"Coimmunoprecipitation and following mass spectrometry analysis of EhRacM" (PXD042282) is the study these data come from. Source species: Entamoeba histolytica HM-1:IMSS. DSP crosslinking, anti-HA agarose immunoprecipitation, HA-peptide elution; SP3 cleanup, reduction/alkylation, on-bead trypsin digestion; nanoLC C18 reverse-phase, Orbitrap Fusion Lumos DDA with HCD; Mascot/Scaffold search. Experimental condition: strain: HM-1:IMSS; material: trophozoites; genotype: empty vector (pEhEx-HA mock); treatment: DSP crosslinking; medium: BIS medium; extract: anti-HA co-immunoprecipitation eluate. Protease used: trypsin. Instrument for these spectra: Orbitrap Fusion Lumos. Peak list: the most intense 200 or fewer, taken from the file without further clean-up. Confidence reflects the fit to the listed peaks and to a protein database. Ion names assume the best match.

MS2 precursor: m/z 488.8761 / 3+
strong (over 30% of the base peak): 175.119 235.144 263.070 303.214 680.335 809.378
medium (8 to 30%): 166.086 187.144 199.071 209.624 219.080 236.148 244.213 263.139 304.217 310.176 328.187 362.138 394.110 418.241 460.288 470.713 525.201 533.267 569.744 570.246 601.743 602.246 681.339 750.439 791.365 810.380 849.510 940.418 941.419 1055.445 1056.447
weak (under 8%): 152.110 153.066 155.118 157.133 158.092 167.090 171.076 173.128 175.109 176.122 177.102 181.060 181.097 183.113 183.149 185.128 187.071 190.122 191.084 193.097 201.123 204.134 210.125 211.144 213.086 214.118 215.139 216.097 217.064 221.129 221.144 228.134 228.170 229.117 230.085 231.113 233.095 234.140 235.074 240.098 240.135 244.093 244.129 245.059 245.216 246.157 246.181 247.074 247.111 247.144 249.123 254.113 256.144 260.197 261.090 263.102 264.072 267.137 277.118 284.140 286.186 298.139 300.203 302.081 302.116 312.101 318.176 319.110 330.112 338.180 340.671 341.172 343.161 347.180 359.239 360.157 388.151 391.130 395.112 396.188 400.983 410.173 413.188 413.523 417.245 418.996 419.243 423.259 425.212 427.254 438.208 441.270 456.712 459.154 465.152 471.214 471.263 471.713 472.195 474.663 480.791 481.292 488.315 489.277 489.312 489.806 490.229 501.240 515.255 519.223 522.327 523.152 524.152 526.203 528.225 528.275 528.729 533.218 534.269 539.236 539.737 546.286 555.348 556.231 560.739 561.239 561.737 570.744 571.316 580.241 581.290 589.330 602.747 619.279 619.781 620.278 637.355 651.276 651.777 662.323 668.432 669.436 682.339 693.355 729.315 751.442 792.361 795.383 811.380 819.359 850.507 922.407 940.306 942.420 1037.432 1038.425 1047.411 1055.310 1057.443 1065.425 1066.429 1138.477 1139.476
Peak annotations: y1 at 175.119, y2 at 303.214, y2²⁺ at 152.110, y3 at 418.241, y3²⁺ at 209.624, y4 at 533.267, y4²⁺ at 267.137, y5 at 680.335, y5²⁺ at 340.671, y6 at 809.378, y7 at 940.418, y7²⁺ at 470.713, y8 at 1055.445, y8²⁺ at 528.225, y9²⁺ at 601.743, y10²⁺ at 651.276, b2 at 263.139, b3 at 410.173, b4 at 525.201, y1-NH3 at 158.092, y2-NH3 at 286.186, y4-H2O at 515.255, y5-H2O at 662.323, y6-H2O at 791.365, y6-H2O²⁺ at 396.188, y7-H2O at 922.407, y8-H2O at 1037.432, y8-NH3 at 1038.425, y8-H2O²⁺ at 519.223, y9-CH4SO at 1138.477, y9-CH4SO²⁺ at 569.744, y10-CH4SO²⁺ at 619.279, a2 at 235.144, DM-CO internal at 219.080, ME-CO internal at 233.095, M[+15.9949]D-CO internal at 235.074, DK internal at 244.129, DM internal at 247.074, VM[+15.9949] internal at 247.111, EF-CO internal at 249.123, ME internal at 261.090, M[+15.9949]D internal at 263.070, FD internal at 263.102, EF internal at 277.118, VM[+15.9949]D internal at 362.138, M[+15.9949]DM internal at 394.110, M[+15.9949]DME internal at 523.152, y1 13C at 176.122, y3²⁺ 13C at 210.125, a2 13C at 236.148, M[+15.9949]D internal 13C at 264.072, y2 13C at 304.217, y5²⁺ 13C at 341.172, M[+15.9949]DM internal 13C at 395.112, y3 13C at 419.243, y7²⁺ 13C at 471.214, y7²⁺ 13C2 at 471.713, M[+15.9949]DME internal 13C at 524.152, b4 13C at 526.203, y8²⁺ 13C at 528.729, y4 13C at 534.269, y9-CH4SO²⁺ 13C at 570.246, y9-CH4SO²⁺ 13C2 at 570.744, y9²⁺ 13C at 602.246, y9²⁺ 13C2 at 602.747, y10-CH4SO²⁺ 13C at 619.781, y10-CH4SO²⁺ 13C2 at 620.278, y10²⁺ 13C at 651.777, y5 13C at 681.339, y5 13C2 at 682.339, y6-H2O 13C at 792.361, y6 13C at 810.380, y6 13C2 at 811.380, y7 13C at 941.419, y7 13C2 at 942.420, y8 13C at 1056.447, y8 13C2 at 1057.443, y9-CH4SO 13C at 1139.476
Best hit: YVM[+15.9949]DMEFDDKR
Assignment confidence: 99%
Not ruled out: n/a
Calculated mass: 1463.6061 Da
Matched intensity: 64%
Cleavages seen: 10 of 10
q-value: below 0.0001